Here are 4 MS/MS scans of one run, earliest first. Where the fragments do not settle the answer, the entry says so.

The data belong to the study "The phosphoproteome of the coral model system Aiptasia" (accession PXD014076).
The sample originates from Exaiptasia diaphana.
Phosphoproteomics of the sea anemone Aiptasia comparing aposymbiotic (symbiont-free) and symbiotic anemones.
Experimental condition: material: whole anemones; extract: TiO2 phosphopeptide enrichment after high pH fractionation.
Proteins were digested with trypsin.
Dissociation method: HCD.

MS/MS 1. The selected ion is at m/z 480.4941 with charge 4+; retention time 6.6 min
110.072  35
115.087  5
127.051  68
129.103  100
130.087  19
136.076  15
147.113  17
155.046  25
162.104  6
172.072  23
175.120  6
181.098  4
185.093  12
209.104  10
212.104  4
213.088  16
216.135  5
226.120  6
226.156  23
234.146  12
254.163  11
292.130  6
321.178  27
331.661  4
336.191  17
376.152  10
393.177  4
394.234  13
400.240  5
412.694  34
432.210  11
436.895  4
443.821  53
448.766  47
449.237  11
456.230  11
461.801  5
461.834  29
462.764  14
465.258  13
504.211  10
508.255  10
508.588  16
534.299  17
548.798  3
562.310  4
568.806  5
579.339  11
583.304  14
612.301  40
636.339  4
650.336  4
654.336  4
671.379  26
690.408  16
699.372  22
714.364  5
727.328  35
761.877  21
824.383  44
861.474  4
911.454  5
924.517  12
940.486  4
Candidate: GNPKPRPNPHPDYQSSK
Confidence: high
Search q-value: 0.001
Annotated peaks:
110.072  35 (imm H)
115.087  5 (?)
127.051  68 (?)
129.103  100 (y1-H2O)
130.087  19 (y1-NH3)
136.076  15 (imm Y)
147.113  17 (y1)
155.046  25 (b2-NH3)
162.104  6 (?)
172.072  23 (b2)
175.120  6 (?)
181.098  4 (?)
185.093  12 (?)
209.104  10 (?)
212.104  4 (?)
213.088  16 (?)
216.135  5 (y2-H2O)
226.120  6 (?)
226.156  23 (?)
234.146  12 (y2)
254.163  11 (?)
292.130  6 (?)
321.178  27 (y3)
331.661  4 (?)
336.191  17 (?)
376.152  10 (PDY internal)
393.177  4 (?)
394.234  13 (?)
400.240  5 (?)
412.694  34 (y7^2)
432.210  11 (y4-NH3)
436.895  4 (?)
443.821  53 (?)
448.766  47 (?)
449.237  11 (y4)
456.230  11 (?)
461.801  5 (?)
461.834  29 (?)
462.764  14 (?)
465.258  13 (PRPN internal)
504.211  10 (PDYQ internal)
508.255  10 (y13^3)
508.588  16 (y13^3 isotope)
534.299  17 (?)
548.798  3 (?)
562.310  4 (PRPNP internal)
568.806  5 (?)
579.339  11 (?)
583.304  14 (y15^3)
612.301  40 (y5)
636.339  4 (?)
650.336  4 (?)
654.336  4 (b12^2)
671.379  26 (?)
690.408  16 (PKPRPN internal)
699.372  22 (PRPNPH internal)
714.364  5 (?)
727.328  35 (y6)
761.877  21 (y13^2)
824.383  44 (y7)
861.474  4 (b8)
911.454  5 (?)
924.517  12 (?)
940.486  4 (?)

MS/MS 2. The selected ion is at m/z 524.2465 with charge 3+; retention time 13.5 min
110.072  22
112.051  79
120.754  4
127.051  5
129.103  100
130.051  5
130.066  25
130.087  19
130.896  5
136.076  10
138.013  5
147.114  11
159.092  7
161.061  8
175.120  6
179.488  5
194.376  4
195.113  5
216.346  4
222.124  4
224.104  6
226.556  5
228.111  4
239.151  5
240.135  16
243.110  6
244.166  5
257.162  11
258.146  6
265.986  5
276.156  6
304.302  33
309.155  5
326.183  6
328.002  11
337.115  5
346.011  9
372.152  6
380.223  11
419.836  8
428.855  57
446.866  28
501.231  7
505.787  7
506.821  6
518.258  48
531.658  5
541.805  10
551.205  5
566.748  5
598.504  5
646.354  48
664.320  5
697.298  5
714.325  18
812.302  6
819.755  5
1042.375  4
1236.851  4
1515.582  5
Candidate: KQS(ph)WSDIKNQEK
Confidence: medium
Competing matches: KQSWS(ph)DIKNQEK (very low)
The fragments leave the site open.
Annotated peaks, assuming the first:
110.072  22 (?)
112.051  79 (?)
120.754  4 (?)
127.051  5 (?)
129.103  100 (y1-H2O)
130.051  5 (?)
130.066  25 (?)
130.087  19 (y1-NH3)
130.896  5 (?)
136.076  10 (?)
138.013  5 (?)
147.114  11 (y1)
159.092  7 (imm W)
161.061  8 (?)
175.120  6 (?)
179.488  5 (?)
194.376  4 (?)
195.113  5 (?)
216.346  4 (?)
222.124  4 (?)
224.104  6 (?)
226.556  5 (?)
228.111  4 (?)
239.151  5 (b2-H2O)
240.135  16 (b2-NH3)
243.110  6 (?)
244.166  5 (?)
257.162  11 (b2)
258.146  6 (y2-H2O)
265.986  5 (?)
276.156  6 (y2)
304.302  33 (?)
309.155  5 (?)
326.183  6 (b3-H3PO4)
328.002  11 (?)
337.115  5 (?)
346.011  9 (?)
372.152  6 (NQE internal)
380.223  11 (y6^2)
419.836  8 (?)
428.855  57 (?)
446.866  28 (?)
501.231  7 (y4-NH3)
505.787  7 (?)
506.821  6 (?)
518.258  48 (y4)
531.658  5 (?)
541.805  10 (?)
551.205  5 (?)
566.748  5 (?)
598.504  5 (?)
646.354  48 (y5)
664.320  5 (?)
697.298  5 (?)
714.325  18 (b6-H3PO4)
812.302  6 (b6)
819.755  5 (?)
1042.375  4 (?)
1236.851  4 (?)
1515.582  5 (?)

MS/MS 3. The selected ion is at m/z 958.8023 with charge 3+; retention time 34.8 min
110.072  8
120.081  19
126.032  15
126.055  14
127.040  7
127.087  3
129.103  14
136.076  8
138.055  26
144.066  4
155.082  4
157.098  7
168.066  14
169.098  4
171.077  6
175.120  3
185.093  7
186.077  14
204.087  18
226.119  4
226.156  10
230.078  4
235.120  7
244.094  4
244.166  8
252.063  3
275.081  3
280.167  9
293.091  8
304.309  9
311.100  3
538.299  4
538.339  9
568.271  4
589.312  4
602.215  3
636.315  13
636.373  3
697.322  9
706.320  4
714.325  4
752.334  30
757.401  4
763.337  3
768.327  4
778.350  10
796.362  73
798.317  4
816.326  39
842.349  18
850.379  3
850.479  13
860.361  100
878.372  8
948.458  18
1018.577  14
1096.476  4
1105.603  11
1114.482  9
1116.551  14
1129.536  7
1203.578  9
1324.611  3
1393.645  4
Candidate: YTPHQSPTDSPISFISPAPSQPKS(ph)PK
Confidence: fairly high
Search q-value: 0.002
Annotated peaks:
110.072  8 (imm H)
120.081  19 (imm F)
126.032  15 (?)
126.055  14 (?)
127.040  7 (?)
127.087  3 (?)
129.103  14 (y1-H2O)
136.076  8 (imm Y)
138.055  26 (?)
144.066  4 (?)
155.082  4 (?)
157.098  7 (y3-H3PO4^2)
168.066  14 (?)
169.098  4 (?)
171.077  6 (?)
175.120  3 (?)
185.093  7 (?)
186.077  14 (?)
204.087  18 (?)
226.119  4 (?)
226.156  10 (y2-H2O)
230.078  4 (?)
235.120  7 (?)
244.094  4 (?)
244.166  8 (y2)
252.063  3 (?)
275.081  3 (?)
280.167  9 (?)
293.091  8 (?)
304.309  9 (?)
311.100  3 (?)
538.299  4 (PSQPK internal)
538.339  9 (y5-H3PO4)
568.271  4 (?)
589.312  4 (?)
602.215  3 (?)
636.315  13 (y5)
636.373  3 (?)
697.322  9 (b13-H2O^2)
706.320  4 (b13^2)
714.325  4 (b6)
752.334  30 (?)
757.401  4 (?)
763.337  3 (?)
768.327  4 (?)
778.350  10 (?)
796.362  73 (?)
798.317  4 (?)
816.326  39 (?)
842.349  18 (?)
850.379  3 (?)
850.479  13 (y8-H3PO4)
860.361  100 (?)
878.372  8 (?)
948.458  18 (y8)
1018.577  14 (y10-H3PO4)
1096.476  4 (b10-H2O)
1105.603  11 (y11-H3PO4)
1114.482  9 (b10)
1116.551  14 (y10)
1129.536  7 (?)
1203.578  9 (y11)
1324.611  3 (b12)
1393.645  4 (b13-H2O)

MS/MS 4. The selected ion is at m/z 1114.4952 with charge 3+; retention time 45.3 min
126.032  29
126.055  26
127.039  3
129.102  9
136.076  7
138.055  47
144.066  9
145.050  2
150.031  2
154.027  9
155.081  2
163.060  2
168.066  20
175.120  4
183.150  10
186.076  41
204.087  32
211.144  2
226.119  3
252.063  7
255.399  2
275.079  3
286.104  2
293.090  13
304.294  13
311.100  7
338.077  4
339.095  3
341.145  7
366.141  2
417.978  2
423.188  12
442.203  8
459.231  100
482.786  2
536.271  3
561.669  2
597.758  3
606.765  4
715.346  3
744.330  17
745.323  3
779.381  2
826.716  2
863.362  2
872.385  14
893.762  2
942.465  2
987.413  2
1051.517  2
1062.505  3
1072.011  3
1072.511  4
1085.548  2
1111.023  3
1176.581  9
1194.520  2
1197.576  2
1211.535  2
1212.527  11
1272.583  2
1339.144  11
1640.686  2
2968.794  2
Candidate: unassigned